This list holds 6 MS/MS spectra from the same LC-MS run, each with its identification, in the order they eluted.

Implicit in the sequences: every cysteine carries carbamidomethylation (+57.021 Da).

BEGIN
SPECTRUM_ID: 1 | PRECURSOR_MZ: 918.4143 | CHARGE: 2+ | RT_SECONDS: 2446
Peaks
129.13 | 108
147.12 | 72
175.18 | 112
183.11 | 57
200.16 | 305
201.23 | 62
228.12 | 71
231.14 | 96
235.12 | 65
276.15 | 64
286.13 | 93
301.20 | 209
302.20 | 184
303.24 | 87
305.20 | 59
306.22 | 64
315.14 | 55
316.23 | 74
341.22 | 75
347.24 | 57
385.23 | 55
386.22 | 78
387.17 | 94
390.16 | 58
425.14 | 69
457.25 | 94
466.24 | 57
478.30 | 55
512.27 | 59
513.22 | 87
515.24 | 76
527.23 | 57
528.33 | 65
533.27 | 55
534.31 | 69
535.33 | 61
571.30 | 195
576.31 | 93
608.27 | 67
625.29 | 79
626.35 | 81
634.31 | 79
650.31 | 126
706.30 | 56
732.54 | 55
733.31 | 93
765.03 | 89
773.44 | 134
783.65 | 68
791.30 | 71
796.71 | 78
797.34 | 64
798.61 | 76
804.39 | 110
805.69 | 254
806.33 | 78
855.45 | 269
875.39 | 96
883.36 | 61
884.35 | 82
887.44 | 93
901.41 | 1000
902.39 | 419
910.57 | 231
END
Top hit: TEAAPFDQATGGYHGGEK, 0.90
Explained intensity: 11% | Backbone bonds with an ion: 6 of 17 | Measured neutral mass: 1834.814 Da
Peak labels: 147.12 -> y1, 276.15 -> y2, 390.16 -> y4, 527.23 -> y5, 804.39 -> y8, 231.14 -> b2, 129.13 -> y1-H2O, 315.14 -> y3-H2O, 316.23 -> y3-NH3, 887.44 -> y9-H2O

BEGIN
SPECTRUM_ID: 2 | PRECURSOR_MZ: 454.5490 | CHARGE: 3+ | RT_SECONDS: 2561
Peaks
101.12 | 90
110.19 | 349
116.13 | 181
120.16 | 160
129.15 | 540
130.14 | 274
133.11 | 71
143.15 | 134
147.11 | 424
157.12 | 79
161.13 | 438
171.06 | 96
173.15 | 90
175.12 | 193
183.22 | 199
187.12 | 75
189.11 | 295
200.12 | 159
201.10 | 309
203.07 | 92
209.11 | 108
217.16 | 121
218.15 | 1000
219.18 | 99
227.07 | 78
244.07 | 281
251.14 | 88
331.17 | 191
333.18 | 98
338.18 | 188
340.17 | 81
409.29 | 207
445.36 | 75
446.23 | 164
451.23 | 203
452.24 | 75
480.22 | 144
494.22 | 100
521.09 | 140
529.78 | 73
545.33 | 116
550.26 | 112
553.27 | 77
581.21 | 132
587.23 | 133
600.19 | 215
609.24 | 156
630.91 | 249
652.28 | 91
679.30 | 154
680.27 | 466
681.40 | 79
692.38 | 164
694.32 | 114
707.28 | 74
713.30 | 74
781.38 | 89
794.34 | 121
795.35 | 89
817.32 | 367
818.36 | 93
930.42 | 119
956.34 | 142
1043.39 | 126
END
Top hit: TSDQLHAEFDAK, 0.99
Explained intensity: 54% | Backbone bonds with an ion: 11 of 11 | Measured neutral mass: 1360.625 Da
Peak labels: 147.11 -> y1, 218.15 -> y2, 333.18 -> y3, 480.22 -> y4, 609.24 -> y5, 680.27 -> y6, 817.32 -> y7, 409.29 -> y7(2+), 930.42 -> y8, 529.78 -> y9(2+), 587.23 -> y10(2+), 630.91 -> y11(2+), 189.11 -> b2, 545.33 -> b5, 129.15 -> y1-H2O, 200.12 -> y2-H2O, 201.10 -> y2-NH3, 171.06 -> b2-H2O, 161.13 -> a2, 110.19 -> imm(H), 120.16 -> imm(F), 681.40 -> y6+i, 818.36 -> y7+i

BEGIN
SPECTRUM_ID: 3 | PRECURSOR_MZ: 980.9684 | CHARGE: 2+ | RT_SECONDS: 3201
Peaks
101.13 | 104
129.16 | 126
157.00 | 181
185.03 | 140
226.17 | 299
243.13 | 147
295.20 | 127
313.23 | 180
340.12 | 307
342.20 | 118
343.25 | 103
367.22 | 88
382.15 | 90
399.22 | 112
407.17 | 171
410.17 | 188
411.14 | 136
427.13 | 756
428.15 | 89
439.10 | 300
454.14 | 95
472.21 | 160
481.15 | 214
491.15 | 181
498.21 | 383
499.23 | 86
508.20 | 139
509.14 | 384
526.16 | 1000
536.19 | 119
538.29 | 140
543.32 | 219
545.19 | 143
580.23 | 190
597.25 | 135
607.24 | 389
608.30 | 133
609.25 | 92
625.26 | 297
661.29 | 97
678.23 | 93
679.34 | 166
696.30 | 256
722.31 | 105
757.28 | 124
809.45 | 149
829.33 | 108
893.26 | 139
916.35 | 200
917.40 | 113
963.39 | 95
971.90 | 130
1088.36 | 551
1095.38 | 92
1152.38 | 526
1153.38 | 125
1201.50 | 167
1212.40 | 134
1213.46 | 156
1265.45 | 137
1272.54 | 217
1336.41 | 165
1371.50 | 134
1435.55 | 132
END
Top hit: SPQNVVAIGDSGNDAEM(ox)LK, 0.99
Explained intensity: 57% | Backbone bonds with an ion: 13 of 18 | Measured neutral mass: 1959.922 Da
Peak labels: 407.17 -> y3, 536.19 -> y4, 607.24 -> y5, 722.31 -> y6, 893.26 -> y8, 1095.38 -> y10, 1152.38 -> y11, 1265.45 -> y12, 1435.55 -> y14, 185.03 -> b2, 313.23 -> b3, 427.13 -> b4, 526.16 -> b5, 625.26 -> b6, 696.30 -> b7, 809.45 -> b8, 243.13 -> y2-NH3, 410.17 -> b4-NH3, 508.20 -> b5-H2O, 509.14 -> b5-NH3, 678.23 -> b7-H2O, 679.34 -> b7-NH3, 157.00 -> a2, 399.22 -> a4, 498.21 -> a5, 597.25 -> a6, 963.39 -> b10-H2O or y9-NH3, 1336.41 -> y13 or b14-H2O, 971.90 -> parent-H2O(2+), 428.15 -> b4+i, 1153.38 -> y11+i

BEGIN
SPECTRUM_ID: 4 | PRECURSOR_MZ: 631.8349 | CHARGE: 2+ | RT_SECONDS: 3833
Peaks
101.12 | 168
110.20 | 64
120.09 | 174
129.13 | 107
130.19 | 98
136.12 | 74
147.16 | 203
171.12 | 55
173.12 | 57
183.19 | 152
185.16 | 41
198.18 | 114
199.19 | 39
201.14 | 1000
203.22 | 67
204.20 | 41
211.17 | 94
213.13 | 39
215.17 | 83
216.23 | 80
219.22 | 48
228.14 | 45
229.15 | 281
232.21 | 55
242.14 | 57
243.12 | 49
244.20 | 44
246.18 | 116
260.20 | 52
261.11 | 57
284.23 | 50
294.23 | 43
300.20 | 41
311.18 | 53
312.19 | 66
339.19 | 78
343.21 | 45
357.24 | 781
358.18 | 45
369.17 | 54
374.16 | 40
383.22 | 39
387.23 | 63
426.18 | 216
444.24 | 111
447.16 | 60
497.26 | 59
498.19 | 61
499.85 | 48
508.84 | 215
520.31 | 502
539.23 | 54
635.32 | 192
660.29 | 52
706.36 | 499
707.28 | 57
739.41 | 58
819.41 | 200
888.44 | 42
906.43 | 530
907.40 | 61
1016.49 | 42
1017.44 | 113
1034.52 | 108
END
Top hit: DLQSIADYPIK, 0.99
Explained intensity: 67% | Backbone bonds with an ion: 8 of 10 | Measured neutral mass: 1261.655 Da
Peak labels: 147.16 -> y1, 260.20 -> y2, 357.24 -> y3, 520.31 -> y4, 635.32 -> y5, 706.36 -> y6, 819.41 -> y7, 1034.52 -> y9, 229.15 -> b2, 444.24 -> b4, 129.13 -> y1-H2O, 242.14 -> y2-H2O, 1016.49 -> y9-H2O, 1017.44 -> y9-NH3, 508.84 -> y9-H2O(2+), 211.17 -> b2-H2O, 426.18 -> b4-H2O, 539.23 -> b5-H2O, 201.14 -> a2, 906.43 -> y8 or b8, 136.12 -> imm(Y), 358.18 -> y3+i, 707.28 -> y6+i

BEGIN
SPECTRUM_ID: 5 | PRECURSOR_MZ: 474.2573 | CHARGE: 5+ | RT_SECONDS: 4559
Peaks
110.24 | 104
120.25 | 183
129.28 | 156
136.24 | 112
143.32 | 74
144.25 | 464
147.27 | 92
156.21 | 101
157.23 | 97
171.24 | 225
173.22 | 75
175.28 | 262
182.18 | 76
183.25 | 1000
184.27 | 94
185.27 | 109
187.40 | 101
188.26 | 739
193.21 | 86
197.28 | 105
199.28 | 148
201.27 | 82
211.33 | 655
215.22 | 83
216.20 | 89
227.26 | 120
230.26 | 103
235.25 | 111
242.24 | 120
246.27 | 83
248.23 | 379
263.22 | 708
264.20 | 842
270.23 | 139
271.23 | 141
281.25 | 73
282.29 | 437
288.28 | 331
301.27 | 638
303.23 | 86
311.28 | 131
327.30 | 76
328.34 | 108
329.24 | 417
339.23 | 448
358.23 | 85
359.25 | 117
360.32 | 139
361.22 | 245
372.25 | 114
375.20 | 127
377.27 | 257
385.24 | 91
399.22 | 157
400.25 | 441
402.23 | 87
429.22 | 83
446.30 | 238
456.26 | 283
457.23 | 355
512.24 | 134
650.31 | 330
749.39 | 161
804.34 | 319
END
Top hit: RIELLAEDFSDKHHALFLGR, 0.90
Explained intensity: 9% | Backbone bonds with an ion: 5 of 19 | Measured neutral mass: 2366.250 Da
Peak labels: 175.28 -> y1, 173.22 -> y3(2+), 270.23 -> b2, 399.22 -> b3, 512.24 -> b4, 327.30 -> y3-H2O, 242.24 -> a2, 110.24 -> imm(H), 120.25 -> imm(F)

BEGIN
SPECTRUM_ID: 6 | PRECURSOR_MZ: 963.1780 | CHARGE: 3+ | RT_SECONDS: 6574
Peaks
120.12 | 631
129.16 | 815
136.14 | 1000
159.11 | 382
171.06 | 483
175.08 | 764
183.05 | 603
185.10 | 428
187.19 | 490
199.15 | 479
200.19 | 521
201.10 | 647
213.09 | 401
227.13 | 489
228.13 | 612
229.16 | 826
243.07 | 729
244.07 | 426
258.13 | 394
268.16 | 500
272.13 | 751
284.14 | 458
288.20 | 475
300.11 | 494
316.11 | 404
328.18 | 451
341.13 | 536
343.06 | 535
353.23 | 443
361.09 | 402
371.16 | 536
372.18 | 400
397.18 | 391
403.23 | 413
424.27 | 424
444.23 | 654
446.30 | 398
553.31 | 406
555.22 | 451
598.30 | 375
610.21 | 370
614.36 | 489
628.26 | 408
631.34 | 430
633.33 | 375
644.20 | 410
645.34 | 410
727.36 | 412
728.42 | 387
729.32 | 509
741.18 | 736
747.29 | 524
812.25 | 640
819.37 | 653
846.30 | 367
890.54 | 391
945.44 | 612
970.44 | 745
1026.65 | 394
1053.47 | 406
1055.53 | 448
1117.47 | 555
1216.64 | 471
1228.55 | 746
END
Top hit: EACPLGLAPTSSTTATLVM(ox)GDALAVALLK, 0.90
Explained intensity: 16% | Backbone bonds with an ion: 9 of 28 | Measured neutral mass: 2886.512 Da
Peak labels: 444.23 -> y4, 614.36 -> y6, 727.36 -> y7, 970.44 -> y10, 1117.47 -> y11, 1216.64 -> y12, 741.18 -> b7, 812.25 -> b8, 729.32 -> b15(2+)

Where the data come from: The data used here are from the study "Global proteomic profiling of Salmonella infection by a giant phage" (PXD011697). Sample: Salmonella phage SPN3US. Recorded for this sample: material: cells; medium: M9CA medium with glucose. The proteins underwent trypsin digestion. Data acquired on Orbitrap Fusion Lumos. MS2 resolution: low (0.5 m/z tolerance).